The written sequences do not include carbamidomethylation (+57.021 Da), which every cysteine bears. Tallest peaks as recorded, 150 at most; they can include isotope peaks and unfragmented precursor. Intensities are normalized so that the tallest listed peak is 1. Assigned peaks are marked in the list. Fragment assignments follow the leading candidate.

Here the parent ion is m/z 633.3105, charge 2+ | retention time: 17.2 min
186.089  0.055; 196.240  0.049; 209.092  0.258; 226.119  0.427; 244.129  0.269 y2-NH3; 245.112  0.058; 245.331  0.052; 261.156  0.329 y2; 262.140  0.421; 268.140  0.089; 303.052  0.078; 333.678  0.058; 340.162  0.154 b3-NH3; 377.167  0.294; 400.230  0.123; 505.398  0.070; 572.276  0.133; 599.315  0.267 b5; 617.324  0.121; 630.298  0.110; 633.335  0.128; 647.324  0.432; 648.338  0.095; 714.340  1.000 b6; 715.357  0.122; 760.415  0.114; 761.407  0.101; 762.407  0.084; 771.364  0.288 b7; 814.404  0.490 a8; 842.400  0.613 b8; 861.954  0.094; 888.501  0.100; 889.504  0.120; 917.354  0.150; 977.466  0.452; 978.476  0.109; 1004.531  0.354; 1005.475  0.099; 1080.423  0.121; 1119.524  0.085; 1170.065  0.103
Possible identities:
1) ARELEN[Deamidated]GAYNK (high, 99%)
Formula: C53H84N16O20 | Monoisotopic mass: 1264.6048 Da | Precursor mass error: +1.3 ppm | Matched intensity: 39% | Cleavages seen: 5 of 10 | Protein: Trichohyalin-plectin-homology domain-containing protein (LMXM_13_1110, E9APD5) | Location: 251-261

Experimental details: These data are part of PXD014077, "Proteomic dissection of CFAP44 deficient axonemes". organism=Leishmania mexicana MHOM/GT/2001/U1103. The study asks how loss of the axonemal protein CFAP44 changes the protein composition of the Leishmania mexicana flagellar axoneme. Flagellar skeletons were purified from CFAP44 knockout promastigotes and the parental Cas9 T7 line and compared by label-free quantitative proteomics. The protease used was trypsin. Precursors were fragmented using HCD; instrument: Q Exactive.